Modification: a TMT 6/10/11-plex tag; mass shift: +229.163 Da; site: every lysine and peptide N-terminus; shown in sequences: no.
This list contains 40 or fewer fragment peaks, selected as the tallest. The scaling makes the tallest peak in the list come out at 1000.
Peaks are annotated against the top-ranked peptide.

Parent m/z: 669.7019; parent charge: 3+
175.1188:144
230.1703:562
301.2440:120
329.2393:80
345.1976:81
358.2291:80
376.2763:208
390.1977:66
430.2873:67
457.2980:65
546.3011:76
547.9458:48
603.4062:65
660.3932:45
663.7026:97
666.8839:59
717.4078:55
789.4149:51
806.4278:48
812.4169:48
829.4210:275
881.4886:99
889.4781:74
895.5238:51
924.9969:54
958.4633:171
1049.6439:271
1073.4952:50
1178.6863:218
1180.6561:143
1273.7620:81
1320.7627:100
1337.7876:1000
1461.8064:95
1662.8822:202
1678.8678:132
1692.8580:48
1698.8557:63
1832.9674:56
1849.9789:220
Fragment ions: 175.1188 (y1) | 546.3011 (y6) | 829.4210 (y9) | 958.4633 (y10) | 1073.4952 (y11) | 789.4149 (y13++) | 1678.8678 (y14) | 329.2393 (b1) | 430.2873 (b2) | 1049.6439 (b5) | 1178.6863 (b6) | 666.8839 (b8++) | 1461.8064 (b9) | 1662.8822 (b12) | 301.2440 (a1) | 663.7026 (precursor-H2O+++) | 230.1703 (cleaved tag)
Candidate peptides:
#1 VTFKDEPGEGSGVAR (0.99)
PTMs: only the fixed ones
Molecular formula: C82[13C]8H145N21[15N]2O28
Theoretical neutral mass: 2006.0838 Da
Matched intensity: 49%
Bonds covered: 9 of 14
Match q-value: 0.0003
Protein: E3 ubiquitin-protein ligase UBR5 (UBR5, A0A8C0QBC1)
Organism: Canis lupus
Residues the ladder does not order: F3-K4, P7-G8, G10-G12, V13-A14

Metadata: Taxonomy: Canis lupus familiaris. Recorded for this sample: strain: MDCK-II. Digest: trypsin. Which instrument? Orbitrap Fusion Lumos.